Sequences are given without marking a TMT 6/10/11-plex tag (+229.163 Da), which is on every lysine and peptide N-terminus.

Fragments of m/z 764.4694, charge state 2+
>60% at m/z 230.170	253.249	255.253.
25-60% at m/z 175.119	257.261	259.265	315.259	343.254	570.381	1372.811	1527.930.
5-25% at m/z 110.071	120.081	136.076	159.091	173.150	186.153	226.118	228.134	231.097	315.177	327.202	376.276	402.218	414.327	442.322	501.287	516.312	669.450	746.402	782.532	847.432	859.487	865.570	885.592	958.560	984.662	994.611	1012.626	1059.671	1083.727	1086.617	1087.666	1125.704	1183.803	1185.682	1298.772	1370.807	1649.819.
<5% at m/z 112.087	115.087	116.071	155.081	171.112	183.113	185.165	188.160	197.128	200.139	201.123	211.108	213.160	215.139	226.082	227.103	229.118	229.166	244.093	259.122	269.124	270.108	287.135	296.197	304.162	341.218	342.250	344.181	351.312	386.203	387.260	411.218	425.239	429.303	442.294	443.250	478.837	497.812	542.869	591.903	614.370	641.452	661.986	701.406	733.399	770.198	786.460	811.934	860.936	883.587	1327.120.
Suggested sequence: LVQVLTELVER [99%]
Precursor mass error: +0.5 ppm | Share of listed intensity explained: 41% | Bond coverage: 10 of 10 | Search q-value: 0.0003 | Protein: Tryptophan--tRNA ligase, cytoplasmic (KIW84_046313, A0A9D4XMT4) | Protein positions: 364-374 | Organism: Pisum sativum | Precursor neutral mass: 1526.924 Da | Stretches of unproven order: none
Fragment assignments:
112.087  R-NH3 immonium
175.119  y1
230.170  intact tag
287.135  y2-NH3
304.162  y2
315.259  a1
327.202  int. VQV
341.218  int. QVL
343.254  b1
344.181  int. LTE
386.203  y3-NH3
414.327  a2
442.322  b2
443.250  int. VLTE
516.312  y4
570.381  b3
641.452  a4
669.450  b4
746.402  y6
782.532  b5
859.487  y7
865.570  b6-H2O
883.587  b6
958.560  y8
994.611  b7-H2O
1012.626  b7
1086.617  y9
1125.704  b8
1185.682  y10
1527.930  prec

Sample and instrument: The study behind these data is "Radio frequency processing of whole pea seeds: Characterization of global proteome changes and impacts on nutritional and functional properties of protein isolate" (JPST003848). organism=Lathyrus oleraceus subsp. oleraceus. Recorded for this sample: material: seed protein isolate. The digesting enzyme was trypsin. MS used: Q Exactive.